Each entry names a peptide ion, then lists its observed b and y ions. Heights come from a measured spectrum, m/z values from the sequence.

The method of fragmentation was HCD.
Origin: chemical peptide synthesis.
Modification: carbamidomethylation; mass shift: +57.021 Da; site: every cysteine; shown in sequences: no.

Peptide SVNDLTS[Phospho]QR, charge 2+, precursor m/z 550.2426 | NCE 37
175.119 | 580 "y_1"
187.108 | 1000 "b_2"
301.151 | 140 "b_3"
303.178 | 570 "y_2"
416.178 | 230 "b_4"
470.176 | 160 "y_3"
571.224 | 130 "y_4"
684.308 | 210 "y_5"
799.335 | 190 "y_6"
913.378 | 210 "y_7"

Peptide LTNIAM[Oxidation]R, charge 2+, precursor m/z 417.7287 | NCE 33
175.119 | 750 "y_1"
215.139 | 364 "b_2"
322.154 | 159 "y_2"
393.191 | 818 "y_3"
506.276 | 409 "y_4"
620.318 | 1000 "y_5"
721.366 | 523 "y_6"

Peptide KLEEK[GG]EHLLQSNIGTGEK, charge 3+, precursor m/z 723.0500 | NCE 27
147.113 | 150 "y_1"
242.186 | 90 "b_2"
333.177 | 140 "y_3"
434.225 | 130 "y_4"
491.246 | 360 "y_5"
500.271 | 70 "b_4"
504.759 | 550 "b_7^2+"
561.301 | 900 "b_8^2+"
580.320 | 50 "y_11^2+"
604.330 | 160 "y_6"
617.843 | 740 "b_9^2+"
648.849 | 150 "y_12^2+"
681.872 | 320 "b_10^2+"
718.373 | 160 "y_7"
725.388 | 130 "b_11^2+"
782.410 | 220 "b_12^2+"
805.405 | 510 "y_8"
834.439 | 150 "y_14^2+"
838.952 | 180 "b_13^2+"
867.463 | 60 "b_14^2+"
871.452 | 60 "b_6"
898.961 | 240 "y_15^2+"
917.987 | 70 "b_15^2+"
933.464 | 780 "y_9"
946.497 | 90 "b_16^2+"
963.482 | 1000 "y_16^2+"
1008.511 | 160 "b_7"
1011.019 | 190 "b_17^2+"
1020.024 | 920 "y_17^2+"
1046.548 | 780 "y_10"
1159.632 | 200 "y_11"
1296.691 | 60 "y_12"

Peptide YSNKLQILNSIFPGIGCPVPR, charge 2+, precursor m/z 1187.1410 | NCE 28
175.119 | 160 "y_1"
272.172 | 120 "y_2"
468.293 | 80 "y_4"
493.241 | 120 "b_4"
606.325 | 280 "b_5"
650.348 | 120 "y_12^2+"
685.345 | 320 "y_6"
734.383 | 280 "b_6"
847.467 | 360 "b_7"
952.503 | 1000 "y_9"
953.498 | 280 "b_17^2+"
960.551 | 240 "b_8"
1005.072 | 80 "y_18^2+"
1074.594 | 120 "b_9"
1099.572 | 560 "y_10"
1105.609 | 80 "y_20^2+"
1161.626 | 80 "b_10"
1212.656 | 120 "y_11"
1299.688 | 280 "y_12"
1413.731 | 480 "y_13"
1421.779 | 240 "b_12"
1526.815 | 400 "y_14"
1639.899 | 200 "y_15"
1688.937 | 40 "b_15"
1767.957 | 160 "y_16"
1881.042 | 120 "y_17"

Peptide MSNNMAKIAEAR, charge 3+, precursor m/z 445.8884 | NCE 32
175.119 | 180 "y_1"
219.080 | 60 "b_2"
246.156 | 210 "y_2"
344.211 | 40 "y_6^2+"
375.199 | 100 "y_3"
379.730 | 30 "y_7^2+"
445.250 | 100 "y_8^2+"
446.236 | 1000 "y_4"
447.166 | 50 "b_4"
502.271 | 90 "y_9^2+"
559.320 | 510 "y_5"
602.809 | 480 "y_11^2+"
687.415 | 270 "y_6"
758.452 | 310 "y_7"
889.492 | 110 "y_8"
1003.535 | 50 "y_9"

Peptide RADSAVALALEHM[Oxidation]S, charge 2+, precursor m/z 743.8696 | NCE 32
228.146 | 20 "b_2"
253.085 | 190 "y_2"
336.177 | 70 "b_7^2+"
343.172 | 230 "b_3"
390.144 | 430 "y_3"
392.719 | 150 "b_8^2+"
428.238 | 260 "b_9^2+"
430.204 | 20 "b_4"
484.780 | 80 "b_10^2+"
501.242 | 20 "b_5"
519.187 | 80 "y_4"
549.301 | 40 "b_11^2+"
600.310 | 120 "b_6"
617.831 | 700 "b_12^2+"
632.271 | 70 "y_5"
671.347 | 190 "b_7"
691.348 | 240 "b_13^2+"
784.431 | 230 "b_8"
816.392 | 30 "y_7"
855.468 | 400 "b_9"
887.429 | 30 "y_8"
968.552 | 320 "b_10"
1097.595 | 1000 "b_11"
1144.567 | 10 "y_11"
1234.654 | 70 "b_12"

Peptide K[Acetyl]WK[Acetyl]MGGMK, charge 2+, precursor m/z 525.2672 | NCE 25
147.113 | 170 "y_1"
278.153 | 40 "y_2"
335.175 | 50 "y_3"
357.192 | 280 "b_2"
392.196 | 210 "y_4"
440.214 | 40 "y_7^2+"
523.237 | 430 "y_5"
527.298 | 330 "b_3"
658.338 | 60 "b_4"
693.342 | 1000 "y_6"
772.381 | 60 "b_6"
879.422 | 360 "y_7"
903.422 | 70 "b_7"

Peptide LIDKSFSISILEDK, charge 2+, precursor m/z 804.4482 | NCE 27
147.113 | 111 "y_1"
227.175 | 222 "b_2"
262.140 | 444 "y_2"
342.202 | 222 "b_3"
391.182 | 222 "y_3"
470.297 | 111 "b_4"
504.266 | 333 "y_4"
557.329 | 222 "b_5"
633.851 | 333 "y_11^2+"
691.364 | 889 "y_12^2+"
704.383 | 444 "y_6"
747.906 | 222 "y_13^2+"
817.467 | 111 "y_7"
904.499 | 444 "y_8"
1051.567 | 444 "y_9"
1138.599 | 1000 "y_10"
1381.721 | 333 "y_12"

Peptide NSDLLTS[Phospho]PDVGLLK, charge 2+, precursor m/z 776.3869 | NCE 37
147.113 | 200 "y_1"
202.082 | 1000 "b_2"
260.197 | 200 "y_2"
317.109 | 920 "b_3"
373.281 | 50 "y_3"
430.193 | 270 "b_4"
430.302 | 500 "y_4"
529.371 | 390 "y_5"
543.277 | 40 "b_5"
644.398 | 40 "y_6"
741.451 | 640 "y_7"
908.449 | 50 "y_8"
1009.497 | 90 "y_9"
1122.581 | 50 "y_10"
1235.665 | 40 "y_11"

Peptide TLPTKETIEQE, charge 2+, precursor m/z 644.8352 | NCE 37
148.060 | 733 "y_1"
215.139 | 773 "b_2"
276.119 | 387 "y_2"
312.192 | 27 "b_3"
335.692 | 53 "b_6^2+"
386.216 | 173 "b_7^2+"
405.162 | 67 "y_3"
489.243 | 27 "y_8^2+"
518.246 | 27 "y_4"
537.769 | 147 "y_9^2+"
541.334 | 27 "b_5"
619.293 | 27 "y_5"
670.377 | 1000 "b_6"
771.425 | 133 "b_7"
876.431 | 213 "y_7"
884.509 | 27 "b_8"
977.479 | 213 "y_8"
1074.531 | 600 "y_9"

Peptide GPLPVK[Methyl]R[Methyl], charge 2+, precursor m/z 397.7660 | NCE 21
155.081 | 410 "b_2"
189.135 | 90 "y_1"
264.187 | 550 "y_4^2+"
268.166 | 180 "b_3"
320.729 | 100 "y_5^2+"
331.245 | 20 "y_2"
365.218 | 30 "b_4"
369.255 | 90 "y_6^2+"
430.314 | 30 "y_3"
464.287 | 20 "b_5"
527.366 | 1000 "y_4"
640.450 | 170 "y_5"

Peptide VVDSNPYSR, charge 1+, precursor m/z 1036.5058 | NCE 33
175.119 | 140 "y_1"
199.144 | 30 "b_2"
262.151 | 20 "y_2"
515.246 | 40 "b_5"
522.267 | 160 "y_4"
636.310 | 30 "y_5"
723.342 | 1000 "y_6"
838.369 | 40 "y_7"

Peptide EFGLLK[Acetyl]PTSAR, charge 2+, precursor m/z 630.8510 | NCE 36
175.119 | 70 "y_1"
266.148 | 10 "y_5^2+"
277.118 | 40 "b_2"
333.188 | 30 "y_3"
334.140 | 120 "b_3"
351.201 | 40 "y_6^2+"
434.236 | 30 "y_4"
447.224 | 30 "b_4"
531.289 | 1000 "y_5"
701.394 | 480 "y_6"
814.478 | 530 "y_7"
927.562 | 60 "y_8"
984.584 | 300 "y_9"